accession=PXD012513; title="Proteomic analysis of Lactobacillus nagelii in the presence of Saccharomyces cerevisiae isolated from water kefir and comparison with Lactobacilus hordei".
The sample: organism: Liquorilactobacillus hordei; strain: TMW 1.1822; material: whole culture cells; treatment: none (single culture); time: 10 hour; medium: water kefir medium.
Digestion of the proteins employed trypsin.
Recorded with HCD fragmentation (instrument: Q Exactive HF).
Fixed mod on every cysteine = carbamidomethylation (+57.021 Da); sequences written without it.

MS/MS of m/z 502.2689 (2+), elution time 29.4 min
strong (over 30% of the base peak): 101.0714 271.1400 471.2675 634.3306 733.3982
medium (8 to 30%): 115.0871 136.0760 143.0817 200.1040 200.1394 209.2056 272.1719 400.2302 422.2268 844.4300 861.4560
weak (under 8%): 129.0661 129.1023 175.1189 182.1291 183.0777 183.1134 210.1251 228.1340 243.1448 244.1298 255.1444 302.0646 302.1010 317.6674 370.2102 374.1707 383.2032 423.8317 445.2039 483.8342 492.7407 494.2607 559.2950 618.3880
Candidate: AAQVYAQPR (confidence 99%)
Molecular formula: C44H70N14O13 | Monoisotopic mass: 1002.5247 Da | Precursor error: -1.4 ppm | Bond coverage: 7 of 8 | From protein: Flagella synthesis protein (BSQ49_10850, A0A3Q8CAF0) | Protein positions: 103-111 | Protein's organism: Liquorilactobacillus hordei | Order taken from the database: none
Fragment ions: y1 at 175.1189; y2 at 272.1719; y3 at 400.2302; y4 at 471.2675; y5 at 634.3306; y5++ at 317.6674; y6 at 733.3982; y7 at 861.4560; b2 at 143.0817; b3 at 271.1400; b4 at 370.2102; y2-NH3 at 255.1444; y3-NH3 at 383.2032; y7-NH3 at 844.4300; a2 at 115.0871; a3 at 243.1448; AQ internal at 200.1040; QV-CO internal at 200.1394; QV internal at 228.1340; Imm-Q at 101.0714; Imm-Y at 136.0760